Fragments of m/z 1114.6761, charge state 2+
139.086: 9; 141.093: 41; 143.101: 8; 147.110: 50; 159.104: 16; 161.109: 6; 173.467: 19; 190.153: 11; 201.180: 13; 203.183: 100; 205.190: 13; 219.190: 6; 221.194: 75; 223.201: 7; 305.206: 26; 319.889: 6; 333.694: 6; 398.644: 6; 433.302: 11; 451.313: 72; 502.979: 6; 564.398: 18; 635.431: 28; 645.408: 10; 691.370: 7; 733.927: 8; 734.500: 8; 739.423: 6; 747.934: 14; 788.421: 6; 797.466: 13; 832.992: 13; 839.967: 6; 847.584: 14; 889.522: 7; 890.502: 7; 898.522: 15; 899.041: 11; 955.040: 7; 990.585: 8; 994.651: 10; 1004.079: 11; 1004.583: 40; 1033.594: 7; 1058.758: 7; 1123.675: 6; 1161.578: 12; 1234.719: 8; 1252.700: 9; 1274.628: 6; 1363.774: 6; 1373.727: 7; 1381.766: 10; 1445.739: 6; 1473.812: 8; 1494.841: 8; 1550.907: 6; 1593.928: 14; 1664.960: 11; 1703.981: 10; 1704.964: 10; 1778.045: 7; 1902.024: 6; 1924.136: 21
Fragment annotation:
- y1, 451.31
- y2, 564.40
- y3, 635.43
- y4, 734.50
- y5, 847.58
- y8, 1234.72
- y9, 1363.77
- y10++, 898.52
- b1, 433.30
- b3, 994.65
- b4, 1123.68
- b6, 1381.77
- b7, 1494.84
- b7++, 747.93
- b8, 1593.93
- b8++, 797.47
- b9, 1664.96
- b9++, 832.99
- b10, 1778.05
- b10++, 889.52
- b7-NH3++, 739.42
Proposed peptide: (itraq8)-KK(itraq8)EEEELVALK(itraq8)
P(correct): 0.90
Competing matches: K(itraq8)K(itraq8)EEEELVALK(itraq8) - 0.05
These differ only in where the modification sits.
Elemental formula: C79[13C]21H174N23[15N]3O29 | Monoisotopic mass: 2227.3556 Da | Error: -8.0 ppm | Bond coverage: 9 of 10 | Observed mass: 2227.338 Da | Residues the ladder does not order: none

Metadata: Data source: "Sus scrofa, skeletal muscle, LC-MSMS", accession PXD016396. organism=Sus scrofa domesticus. Conditions of this sample: run type: fraction series; strain: Duroc x Landrace x Large White crossbred; material: longissimus dorsi skeletal muscle; multiplexed diets: control (1.31% lysine), lysine deficiency (0.83% lysine), lysine rescue, pooled reference; fraction: 8. The protein sample was treated with trypsin for digestion. Setup: Orbitrap Fusion, HCD.